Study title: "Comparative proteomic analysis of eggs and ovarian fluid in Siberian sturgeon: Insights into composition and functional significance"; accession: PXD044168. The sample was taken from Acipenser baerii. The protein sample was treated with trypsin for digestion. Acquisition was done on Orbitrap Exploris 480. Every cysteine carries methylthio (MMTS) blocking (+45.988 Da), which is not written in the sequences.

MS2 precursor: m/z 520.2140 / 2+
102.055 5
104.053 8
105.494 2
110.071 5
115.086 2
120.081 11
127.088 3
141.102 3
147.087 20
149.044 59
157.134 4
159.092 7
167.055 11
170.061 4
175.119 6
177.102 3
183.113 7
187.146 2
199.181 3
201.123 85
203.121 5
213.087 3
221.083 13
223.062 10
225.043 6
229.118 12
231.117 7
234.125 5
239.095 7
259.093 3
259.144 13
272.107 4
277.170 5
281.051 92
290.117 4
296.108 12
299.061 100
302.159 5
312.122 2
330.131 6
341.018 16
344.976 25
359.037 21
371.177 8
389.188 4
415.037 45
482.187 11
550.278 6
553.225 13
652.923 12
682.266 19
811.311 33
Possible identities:
  DLEEAWCK (0.99)
Elemental formula: C44H66N10O15S2; Precursor error: -1.5 ppm; Intensity explained: 26%; Bonds covered: 5 of 7; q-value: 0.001; Measured neutral mass: 1038.413 Da; Stretches of unproven order: D1-L2, C7-K8
Annotation: 201.123 a2+, 811.311 y6+, 682.266 y5+, 553.225 y4+, 296.108 y2+, 229.118 b2+, 482.187 y3+, 159.092 imm W, 330.131 internal EEA, 102.055 imm E